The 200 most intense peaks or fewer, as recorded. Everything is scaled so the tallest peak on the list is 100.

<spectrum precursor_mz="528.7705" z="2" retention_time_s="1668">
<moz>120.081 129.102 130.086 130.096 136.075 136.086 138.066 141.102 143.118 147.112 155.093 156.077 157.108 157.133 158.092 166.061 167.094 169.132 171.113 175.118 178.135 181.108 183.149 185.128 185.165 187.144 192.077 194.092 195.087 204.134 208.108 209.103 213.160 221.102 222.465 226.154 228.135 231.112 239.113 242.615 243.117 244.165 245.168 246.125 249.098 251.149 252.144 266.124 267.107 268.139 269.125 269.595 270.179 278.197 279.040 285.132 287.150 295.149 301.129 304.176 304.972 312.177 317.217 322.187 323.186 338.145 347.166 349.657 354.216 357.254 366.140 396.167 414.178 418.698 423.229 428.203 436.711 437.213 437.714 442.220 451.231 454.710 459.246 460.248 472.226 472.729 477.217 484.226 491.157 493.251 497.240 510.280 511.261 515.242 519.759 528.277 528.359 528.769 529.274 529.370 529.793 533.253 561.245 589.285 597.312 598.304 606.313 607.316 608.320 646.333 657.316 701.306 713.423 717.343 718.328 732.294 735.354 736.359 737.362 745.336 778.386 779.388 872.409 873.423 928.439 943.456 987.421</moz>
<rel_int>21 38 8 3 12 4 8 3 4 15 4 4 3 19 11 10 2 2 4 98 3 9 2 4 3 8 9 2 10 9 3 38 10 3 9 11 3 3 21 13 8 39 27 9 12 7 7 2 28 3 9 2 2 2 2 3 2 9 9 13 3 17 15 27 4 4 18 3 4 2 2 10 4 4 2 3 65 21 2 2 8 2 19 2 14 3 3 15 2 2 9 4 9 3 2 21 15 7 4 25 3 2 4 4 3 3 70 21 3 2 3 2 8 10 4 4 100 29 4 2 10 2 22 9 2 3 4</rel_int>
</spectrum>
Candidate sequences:
- LAHEFFHR, 99%
Calculated monoisotopic mass: 1055.5301 Da | Matched intensity: 58% | Bond coverage: 7 of 7 | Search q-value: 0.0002 | Protein match: Probable arginine--tRNA ligase, mitochondrial (Rars2, Q3U186) | Order taken from the database: none
Assigned peaks: y5 = 735.354, y1 = 175.118, y4 = 606.313, y6++ = 436.711, internal-AH = 209.103, y5 M+1 = 736.359, internal-HE = 267.107, b3 = 322.187, y6 = 872.409, y6++ M+1 = 437.213, immonium F = 120.081, internal-HE-CO = 239.113, y4 M+1 = 607.316, y3 = 459.246, a2 = 157.133, y2 = 312.177, y7++ = 472.226, b3-H2O = 304.176, internal-HE-H2O = 249.098, y1-NH3 = 158.092, y5-H2O = 717.343, internal-HEF-H2O = 396.167, y2-NH3 = 295.149, internal-AH-CO = 181.108, b4 = 451.231, precursor++ = 528.769, internal-HEFF = 561.245, internal-AHE = 338.145, y5 M+2 = 737.362, y5-NH3 = 718.328, y4-NH3 = 589.285, b2 = 185.128, internal-HEF = 414.178, precursor++ M+1 = 529.274, y7++ M+1 = 472.729, b5 = 598.304, y1-H2O = 157.108, internal-FH = 285.132, y4 M+2 = 608.320, y6-NH3++ = 428.203, y7 = 943.456, y3-NH3 = 442.220, y6++ M+2 = 437.714, precursor-H2O++ = 519.759, y3 M+1 = 460.248

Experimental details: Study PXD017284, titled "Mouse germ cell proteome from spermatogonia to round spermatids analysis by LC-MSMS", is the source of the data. Sample: Mus musculus. The sample: material: male germ cells; fraction: fraction 4. Proteins were proteolysed with trypsin. Instrument: Q Exactive HF; fragmentation: HCD.